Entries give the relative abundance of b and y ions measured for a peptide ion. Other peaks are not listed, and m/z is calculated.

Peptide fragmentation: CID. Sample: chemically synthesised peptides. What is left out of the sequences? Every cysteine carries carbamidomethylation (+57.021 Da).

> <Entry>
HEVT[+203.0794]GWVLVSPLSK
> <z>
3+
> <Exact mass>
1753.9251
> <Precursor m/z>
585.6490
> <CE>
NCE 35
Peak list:
- 234.1448, 2 = y2
- 267.1088, 2 = b2
- 315.6947, 1 = y6 2+
- 335.6558, 1 = b4 2+
- 347.2289, 2 = y3
- 364.1665, 1 = b5 2+
- 366.1772, 1 = b3
- 372.2367, 32 = y7 2+
- 421.7709, 18 = y8 2+
- 444.2816, 45 = y4
- 457.2061, 17 = b6 2+
- 506.7404, 84 = b7 2+
- 514.8106, 5 = y9 2+
- 531.3137, 79 = y5
- 543.3213, 5 = y10 2+
- 563.2824, 100 = b8 2+
- 612.8166, 56 = b9 2+
- 630.3821, 84 = y6
- 656.3326, 26 = b10 2+
- 670.3043, 3 = b4
- 695.3848, 2 = y11 2+
- 704.8590, 1 = b11 2+
- 727.3257, 30 = b5
- 743.4662, 82 = y7
- 744.9191, 34 = y12 2+
- 761.4010, 2 = b12 2+
- 804.9171, 5 = b13 2+
- 809.4404, 28 = y13 2+
- 842.5346, 25 = y8
- 913.4050, 8 = b6
- 1012.4734, 18 = b7
- 1125.5575, 2 = b8
END

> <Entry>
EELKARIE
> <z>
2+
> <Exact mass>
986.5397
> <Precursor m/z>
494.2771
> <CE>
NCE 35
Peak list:
- 259.0925, 23 = b2
- 308.6925, 8 = y5 2+
- 364.2085, 8 = b6 2+
- 365.2345, 100 = y6 2+
- 417.2456, 23 = y3
- 420.7505, 38 = b7 2+
- 429.7558, 15 = y7 2+
- 488.2827, 77 = y4
- 616.3777, 38 = y5
- 729.4617, 38 = y6
END

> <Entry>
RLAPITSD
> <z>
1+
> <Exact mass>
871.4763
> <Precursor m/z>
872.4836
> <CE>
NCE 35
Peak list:
- 270.1924, 5 = b2
- 322.1245, 3 = y3
- 341.2296, 16 = b3
- 438.2823, 3 = b4
- 532.2613, 28 = y5
- 551.3664, 15 = b5
- 603.2985, 10 = y6
- 652.4141, 20 = b6
- 716.3825, 6 = y7
- 739.4461, 100 = b7
END

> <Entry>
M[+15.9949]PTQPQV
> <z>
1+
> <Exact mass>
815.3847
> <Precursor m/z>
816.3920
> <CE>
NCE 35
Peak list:
- 245.0954, 5 = b2
- 246.1448, 8 = y2
- 343.1976, 67 = y3
- 346.1431, 2 = b3
- 471.2562, 16 = y4
- 474.2017, 100 = b4
- 571.2545, 4 = b5
- 572.3038, 9 = y5
- 669.3566, 3 = y6
- 699.3130, 28 = b6
END

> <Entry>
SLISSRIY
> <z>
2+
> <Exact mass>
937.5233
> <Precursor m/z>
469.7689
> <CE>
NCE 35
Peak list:
- 182.0812, 25 = y1
- 201.1234, 54 = b2
- 269.6528, 12 = y4 2+
- 295.1652, 9 = y2
- 314.2074, 32 = b3
- 322.6899, 3 = b6 2+
- 369.7109, 42 = y6 2+
- 379.2320, 10 = b7 2+
- 401.2395, 10 = b4
- 426.2529, 2 = y7 2+
- 451.2664, 20 = y3
- 488.2715, 1 = b5
- 538.2984, 17 = y4
- 625.3304, 98 = y5
- 644.3726, 16 = b6
- 738.4145, 100 = y6
- 757.4567, 63 = b7
END

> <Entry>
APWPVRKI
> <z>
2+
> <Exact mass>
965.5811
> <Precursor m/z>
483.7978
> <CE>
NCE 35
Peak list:
- 169.0972, 8 = b2
- 260.1969, 1 = y2
- 306.7132, 2 = y5 2+
- 354.2030, 3 = b6 2+
- 355.1765, 34 = b3
- 399.7529, 80 = y6 2+
- 416.2980, 4 = y3
- 418.2505, 19 = b7 2+
- 448.2793, 52 = y7 2+
- 452.2292, 4 = b4
- 515.3664, 4 = y4
- 551.2977, 2 = b5
- 612.4191, 100 = y5
- 707.3987, 2 = b6
- 798.4985, 25 = y6
- 835.4937, 2 = b7
END

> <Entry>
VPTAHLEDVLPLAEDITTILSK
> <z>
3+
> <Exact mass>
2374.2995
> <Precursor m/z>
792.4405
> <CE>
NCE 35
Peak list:
- 234.1448, 5 = y2
- 298.1761, 1 = b3
- 310.1818, 1 = b6 2+
- 331.7078, 2 = y6 2+
- 347.2289, 17 = y3
- 374.7030, 3 = b7 2+
- 388.2498, 2 = y7 2+
- 432.2165, 7 = b8 2+
- 445.7633, 3 = y8 2+
- 460.3130, 13 = y4
- 481.7507, 6 = b9 2+
- 506.2722, 4 = b5
- 510.2846, 2 = y9 2+
- 538.2928, 27 = b10 2+
- 545.8032, 5 = y10 2+
- 561.3607, 28 = y5
- 586.8192, 23 = b11 2+
- 602.3452, 4 = y11 2+
- 619.3562, 6 = b6
- 643.3611, 24 = b12 2+
- 650.8716, 100 = y12 2+
- 662.4083, 43 = y6
- 678.8797, 65 = b13 2+
- 707.4136, 22 = y13 2+
- 743.4010, 47 = b14 2+
- 748.3988, 23 = b7
- 756.9478, 14 = y14 2+
- 775.4924, 42 = y7
- 800.9145, 10 = b15 2+
- 814.4613, 3 = y15 2+
- 857.4565, 25 = b16 2+
- 863.4258, 10 = b8
- 878.9826, 4 = y16 2+
- 890.5193, 24 = y8
- 907.9803, 42 = b17 2+
- 935.5246, 2 = y17 2+
- 958.5042, 22 = b18 2+
- 962.4942, 20 = b9
- 1004.0541, 2 = y18 2+
- 1015.0463, 49 = b19 2+
- 1019.5619, 46 = y9
- 1039.5726, 4 = y19 2+
- 1071.5883, 81 = b20 2+
- 1075.5782, 94 = b10
- 1090.5990, 27 = y10
- 1115.1042, 29 = b21 2+
- 1138.6228, 2 = y21 2+
- 1172.6310, 3 = b11
- 1203.6831, 4 = y11
- 1285.7151, 2 = b12
- 1300.7358, 30 = y12
- 1356.7522, 3 = b13
- 1413.8199, 1 = y13
END

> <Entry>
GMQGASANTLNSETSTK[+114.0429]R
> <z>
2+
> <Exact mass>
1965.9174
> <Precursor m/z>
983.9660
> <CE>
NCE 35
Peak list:
- 317.1278, 2 = b3
- 374.1493, 2 = b4
- 417.2568, 12 = y2
- 445.1864, 8 = b5
- 518.3045, 20 = y3
- 532.2184, 4 = b6
- 603.2555, 7 = b7
- 605.3365, 42 = y4
- 625.8204, 3 = y10 2+
- 682.8419, 3 = y11 2+
- 706.3842, 50 = y5
- 717.2985, 5 = b8
- 718.3604, 10 = y12 2+
- 761.8764, 12 = y13 2+
- 797.3950, 9 = y14 2+
- 818.3461, 13 = b9
- 825.9057, 40 = y15 2+
- 835.4268, 28 = y6
- 889.9350, 26 = y16 2+
- 922.4589, 69 = y7
- 931.4302, 16 = b10
- 955.4553, 12 = y17 2+
- 1036.5018, 100 = y8
- 1045.4731, 11 = b11
- 1132.5051, 7 = b12
- 1149.5858, 49 = y9
- 1250.6335, 54 = y10
- 1261.5477, 6 = b13
- 1362.5955, 7 = b14
- 1364.6764, 72 = y11
- 1435.7135, 27 = y12
- 1449.6274, 2 = b15
- 1522.7456, 50 = y13
- 1550.6752, 3 = b16
- 1593.7827, 5 = y14
- 1650.8042, 13 = y15
- 1792.8130, 13 = b17
END

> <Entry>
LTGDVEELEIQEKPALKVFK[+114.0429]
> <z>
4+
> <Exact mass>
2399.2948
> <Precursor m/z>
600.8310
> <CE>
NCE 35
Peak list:
- 215.1390, 10 = b2
- 261.1557, 4 = y1
- 272.1605, 3 = b3
- 273.8411, 2 = y6 3+
- 348.8903, 2 = y8 3+
- 387.1874, 4 = b4
- 408.2242, 4 = y2
- 410.2580, 1 = y6 2+
- 434.5907, 2 = y10 3+
- 458.7844, 17 = y7 2+
- 472.2854, 9 = y11 3+
- 486.2558, 5 = b5
- 507.2926, 3 = y3
- 515.2996, 4 = y12 3+
- 522.8318, 6 = y8 2+
- 552.9943, 7 = y13 3+
- 587.3531, 56 = y9 2+
- 615.2985, 4 = b6
- 635.3875, 4 = y4
- 639.0227, 5 = y15 3+
- 651.3824, 20 = y10 2+
- 665.0333, 2 = b18 3+
- 672.0455, 14 = y16 3+
- 707.9244, 28 = y11 2+
- 710.3878, 12 = y17 3+
- 714.0560, 8 = b19 3+
- 729.3950, 100 = y18 3+
- 744.3410, 13 = b7
- 748.4716, 1 = y5
- 763.0775, 100 = y19 3+
- 772.4457, 32 = y12 2+
- 791.4039, 1 = b14 2+
- 819.5087, 3 = y6
- 826.9225, 2 = b15 2+
- 828.9878, 12 = y13 2+
- 857.4251, 4 = b8
- 883.4645, 3 = b16 2+
- 893.5091, 14 = y14 2+
- 916.5615, 8 = y7
- 947.5120, 2 = b17 2+
- 958.0304, 11 = y15 2+
- 986.4677, 5 = b9
- 1007.5646, 2 = y16 2+
END